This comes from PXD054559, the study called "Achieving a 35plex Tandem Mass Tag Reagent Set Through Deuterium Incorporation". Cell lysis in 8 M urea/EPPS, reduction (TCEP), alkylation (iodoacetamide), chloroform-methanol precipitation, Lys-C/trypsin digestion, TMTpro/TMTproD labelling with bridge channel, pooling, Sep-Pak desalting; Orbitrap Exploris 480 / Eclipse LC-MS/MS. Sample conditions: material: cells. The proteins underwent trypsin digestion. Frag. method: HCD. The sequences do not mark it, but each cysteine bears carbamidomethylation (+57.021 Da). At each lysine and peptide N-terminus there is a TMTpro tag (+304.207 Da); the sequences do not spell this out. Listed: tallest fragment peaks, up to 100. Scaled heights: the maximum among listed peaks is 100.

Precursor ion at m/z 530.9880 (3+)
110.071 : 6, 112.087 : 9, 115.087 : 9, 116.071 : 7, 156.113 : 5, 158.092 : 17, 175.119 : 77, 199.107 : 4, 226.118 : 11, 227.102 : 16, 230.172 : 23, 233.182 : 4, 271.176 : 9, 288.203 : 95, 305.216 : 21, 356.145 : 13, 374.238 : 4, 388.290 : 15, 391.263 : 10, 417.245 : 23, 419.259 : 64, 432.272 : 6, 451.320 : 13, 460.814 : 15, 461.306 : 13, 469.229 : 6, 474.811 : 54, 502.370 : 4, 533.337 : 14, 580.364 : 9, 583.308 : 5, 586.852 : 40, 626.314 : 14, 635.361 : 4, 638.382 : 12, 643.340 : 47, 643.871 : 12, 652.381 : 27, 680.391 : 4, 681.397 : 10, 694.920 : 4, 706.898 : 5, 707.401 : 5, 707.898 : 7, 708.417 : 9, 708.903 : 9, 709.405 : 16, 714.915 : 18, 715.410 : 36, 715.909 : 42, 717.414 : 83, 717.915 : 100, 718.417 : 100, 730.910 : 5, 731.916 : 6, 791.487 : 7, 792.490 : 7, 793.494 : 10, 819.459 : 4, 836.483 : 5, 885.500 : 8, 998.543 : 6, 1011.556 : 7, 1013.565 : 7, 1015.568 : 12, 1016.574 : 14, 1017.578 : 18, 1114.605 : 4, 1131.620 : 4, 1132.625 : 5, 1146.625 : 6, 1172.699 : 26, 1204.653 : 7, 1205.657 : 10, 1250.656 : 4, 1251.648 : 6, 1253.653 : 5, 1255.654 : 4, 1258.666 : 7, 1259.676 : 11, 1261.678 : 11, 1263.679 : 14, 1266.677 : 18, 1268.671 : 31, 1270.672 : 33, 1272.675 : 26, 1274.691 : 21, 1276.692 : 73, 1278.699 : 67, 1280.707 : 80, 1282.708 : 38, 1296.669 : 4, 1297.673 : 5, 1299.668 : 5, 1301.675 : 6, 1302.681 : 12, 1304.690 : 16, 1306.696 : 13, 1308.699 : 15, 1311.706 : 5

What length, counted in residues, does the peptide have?
The peptide has 8 residues.

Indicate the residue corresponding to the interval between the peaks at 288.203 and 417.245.
A residue mass of 129.043, that of glutamate (E), matches the observed gap of 129.042.

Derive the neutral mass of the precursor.
Using (m/z − 1.00728) × 3, the mass is 1589.942 Da.

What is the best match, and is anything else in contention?
NPKPEELR [0.95]

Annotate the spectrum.
112.087,imm R-NH3
158.092,y1-NH3
175.119,y1
271.176,y2-NH3
288.203,y2
305.216,whole tag
356.145,int. PEE
391.263,a1
417.245,y3
419.259,b1
469.229,int. PEEL
474.811,b3 2+
586.852,y7 2+
626.314,y5-NH3
643.340,y5
643.871,b6-NH3 2+
652.381,b6 2+
885.500,int. PKPEE
1172.699,y7

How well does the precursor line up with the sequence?
The expected m/z is 530.9868, making the error +2.2 ppm.

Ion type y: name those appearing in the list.
y1, y2, y3, y5 and y7.